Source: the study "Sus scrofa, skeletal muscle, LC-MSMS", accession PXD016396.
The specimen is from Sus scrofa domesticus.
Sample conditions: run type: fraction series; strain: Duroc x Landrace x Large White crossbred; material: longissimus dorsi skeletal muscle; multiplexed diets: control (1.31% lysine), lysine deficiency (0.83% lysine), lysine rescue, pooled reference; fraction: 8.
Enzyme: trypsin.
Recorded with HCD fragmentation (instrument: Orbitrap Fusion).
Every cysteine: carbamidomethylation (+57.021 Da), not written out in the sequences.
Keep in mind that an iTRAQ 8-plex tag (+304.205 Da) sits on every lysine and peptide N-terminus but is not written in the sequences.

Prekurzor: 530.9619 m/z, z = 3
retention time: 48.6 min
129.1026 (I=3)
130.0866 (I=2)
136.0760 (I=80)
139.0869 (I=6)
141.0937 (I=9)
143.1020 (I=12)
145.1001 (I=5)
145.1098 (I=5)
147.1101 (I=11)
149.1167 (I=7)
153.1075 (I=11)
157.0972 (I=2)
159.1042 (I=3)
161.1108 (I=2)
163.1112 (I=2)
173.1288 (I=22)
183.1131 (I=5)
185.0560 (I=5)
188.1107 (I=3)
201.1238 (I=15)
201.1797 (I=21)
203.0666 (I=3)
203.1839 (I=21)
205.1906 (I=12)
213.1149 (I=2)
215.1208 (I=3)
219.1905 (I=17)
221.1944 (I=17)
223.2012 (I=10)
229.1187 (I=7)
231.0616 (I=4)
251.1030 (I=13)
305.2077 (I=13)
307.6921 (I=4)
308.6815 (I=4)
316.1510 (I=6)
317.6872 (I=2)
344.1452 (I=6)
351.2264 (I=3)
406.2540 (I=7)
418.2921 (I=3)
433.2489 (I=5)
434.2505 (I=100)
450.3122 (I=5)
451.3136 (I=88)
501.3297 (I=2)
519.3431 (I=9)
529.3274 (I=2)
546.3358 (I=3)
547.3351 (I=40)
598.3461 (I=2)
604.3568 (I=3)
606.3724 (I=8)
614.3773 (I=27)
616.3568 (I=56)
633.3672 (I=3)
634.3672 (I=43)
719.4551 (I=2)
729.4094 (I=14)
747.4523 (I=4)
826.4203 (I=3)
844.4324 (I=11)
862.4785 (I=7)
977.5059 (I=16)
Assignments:
451.31,y1+ +K
614.38,y2+ +Y
307.69,y2++
729.41,y3+ +D
844.43,y4+ +D
434.25,b1+ +E
547.34,b2+ +L
634.37,b3+ +S
747.45,b4+ +L
862.48,b5+ +D
977.51,b6+ +D
826.42,y4-H2O+
529.33,b2-H2O+
616.36,b3-H2O+
406.25,a1+
519.34,a2+
606.37,a3+
719.46,a4+
173.13,internal LS-CO
183.11,internal LS-H2O
201.12,internal LS
203.07,internal DD-CO
229.12,internal LD
231.06,internal DD
316.15,internal SLD
344.15,internal LDD
136.08,immonium Y
Best candidate: ELSLDDYK
How sure: 99%
Explained intensity: 70%
Backbone bonds with an ion: 7 of 7
Measured neutral mass: 1589.864 Da